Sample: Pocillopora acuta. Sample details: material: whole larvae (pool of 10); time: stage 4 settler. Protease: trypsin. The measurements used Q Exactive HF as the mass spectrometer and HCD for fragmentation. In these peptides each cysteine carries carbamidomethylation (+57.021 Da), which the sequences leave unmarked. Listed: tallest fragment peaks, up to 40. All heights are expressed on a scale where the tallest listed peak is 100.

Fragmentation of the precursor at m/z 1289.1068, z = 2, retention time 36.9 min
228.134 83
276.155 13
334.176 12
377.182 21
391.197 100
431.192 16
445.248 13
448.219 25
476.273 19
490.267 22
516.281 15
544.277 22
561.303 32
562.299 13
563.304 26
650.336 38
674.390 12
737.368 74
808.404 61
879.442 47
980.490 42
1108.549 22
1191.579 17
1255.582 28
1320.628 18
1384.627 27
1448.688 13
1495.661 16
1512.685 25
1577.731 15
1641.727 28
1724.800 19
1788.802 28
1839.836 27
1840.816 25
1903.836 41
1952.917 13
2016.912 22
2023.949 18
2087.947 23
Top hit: LNYVALDFEQEM(+15.99)QTAASSSSLEK (confidence 99%)
Formula: C110H173N27O42S
Monoisotopic mass: 2576.1952 Da
Precursor mass error: +1.5 ppm
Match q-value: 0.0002
Observed mass: 2576.199 Da
Order not fixed by the main ion series: L1-N2, S20-L21, E22-K23
Peaks accounted for:
228.134 83 b2+
276.155 13 y2+
334.176 12 internal-YVA
377.182 21 internal-NYV
391.197 100 b3+
431.192 16 ?
445.248 13 ?
448.219 25 internal-NYVA
476.273 19 y4+
490.267 22 b4+
516.281 15 ?
544.277 22 b5-NH3+
561.303 32 b5+
562.299 13 ?
563.304 26 y5+
650.336 38 y6+
674.390 12 b6+
737.368 74 y7+
808.404 61 y8+
879.442 47 y9+
980.490 42 y10+
1108.549 22 y11+
1191.579 17 y12-CH4SO+
1255.582 28 y12+
1320.628 18 y13-CH4SO+
1384.627 27 y13+
1448.688 13 y14-CH4SO+
1495.661 16 y14-NH3+
1512.685 25 y14+
1577.731 15 y15-CH4SO+
1641.727 28 y15+
1724.800 19 y16-CH4SO+
1788.802 28 y16+
1839.836 27 y17-CH4SO+
1840.816 25 ?
1903.836 41 y17+
1952.917 13 y18-CH4SO+
2016.912 22 y18+
2023.949 18 y19-CH4SO+
2087.947 23 y19+